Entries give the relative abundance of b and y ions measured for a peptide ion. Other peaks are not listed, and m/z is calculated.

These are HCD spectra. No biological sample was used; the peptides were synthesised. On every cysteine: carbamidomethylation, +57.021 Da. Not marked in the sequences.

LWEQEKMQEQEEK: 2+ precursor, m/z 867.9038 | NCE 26
147.113 17 y1
276.155 33 y2
300.171 67 b2
533.257 17 y4
653.801 33 y10²⁺
662.299 17 y5
686.314 33 b5
718.322 100 y11²⁺
790.358 33 y6
811.362 67 y12²⁺
921.398 67 y7
1049.493 50 y8
1178.536 33 y9
1435.637 33 y11

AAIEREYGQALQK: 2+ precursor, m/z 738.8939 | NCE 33
143.081 4 b2
147.113 37 y1
256.166 3 b3
275.171 36 y2
388.255 23 y3
459.293 12 y4
509.751 33 b9²⁺
541.309 9 b5
545.270 27 b10²⁺
546.793 6 y9²⁺
644.373 9 y6
667.857 6 y11²⁺
670.352 12 b6
807.436 3 y7
833.415 17 b7
890.437 14 b8
936.479 3 y8
1018.495 54 b9
1089.532 100 b10
1092.580 3 y9
1202.616 80 b11
1221.622 4 y10
1330.675 36 b12

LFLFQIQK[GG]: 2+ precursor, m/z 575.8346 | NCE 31
261.160 100 b2
374.244 13 b3
389.214 50 y2
502.298 33 y3
521.312 2 b4
630.357 13 y4
649.371 6 b5
762.455 2 b6
777.425 26 y5
890.509 32 y6
1037.578 6 y7

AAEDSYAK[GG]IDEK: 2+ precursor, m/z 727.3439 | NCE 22
143.081 31 b2
147.113 19 y1
272.124 19 b3
276.155 45 y2
387.151 27 b4
391.182 52 y3
474.183 26 b5
504.266 52 y4
591.786 23 y9²⁺
637.246 23 b6
656.307 82 y10²⁺
691.825 41 y11²⁺
708.284 22 b7
746.404 64 y5
817.441 100 y6
950.421 43 b8
980.505 63 y7
1063.505 34 b9
1067.537 63 y8
1178.532 37 b10
1182.564 78 y9
1307.575 14 b11
1311.606 24 y10

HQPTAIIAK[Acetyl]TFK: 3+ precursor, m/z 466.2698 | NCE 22
147.113 5 y1
232.616 2 b4²⁺
266.125 14 b2
268.135 2 b5²⁺
294.181 5 y2
318.689 12 y5²⁺
324.677 11 b6²⁺
375.231 36 y6²⁺
381.219 10 b7²⁺
395.229 10 y3
416.737 3 b8²⁺
431.773 9 y7²⁺
464.225 3 b4
535.262 85 b5
552.314 4 b10²⁺
565.334 30 y4
566.342 8 y10²⁺
636.372 100 y5
648.346 89 b6
749.456 76 y6
761.430 11 b7
832.468 2 b8
862.540 5 y7
933.577 2 y8

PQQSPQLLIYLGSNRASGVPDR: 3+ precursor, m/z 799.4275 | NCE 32
175.119 29 y1
226.119 63 b2
354.177 22 b3
387.199 7 y3
441.209 16 b4
486.267 1 y4
538.262 1 b5
543.289 2 y5
558.281 5 y11²⁺
614.823 5 y12²⁺
630.321 2 y6
666.321 1 b6
696.355 18 y13²⁺
701.358 4 y7
752.897 18 y14²⁺
779.405 3 b7
809.439 24 y15²⁺
865.981 14 y16²⁺
892.489 2 b8
930.010 6 y17²⁺
978.537 100 y18²⁺
1005.542 2 b19²⁺
1022.053 62 y19²⁺
1086.082 61 y20²⁺
1150.111 7 y21²⁺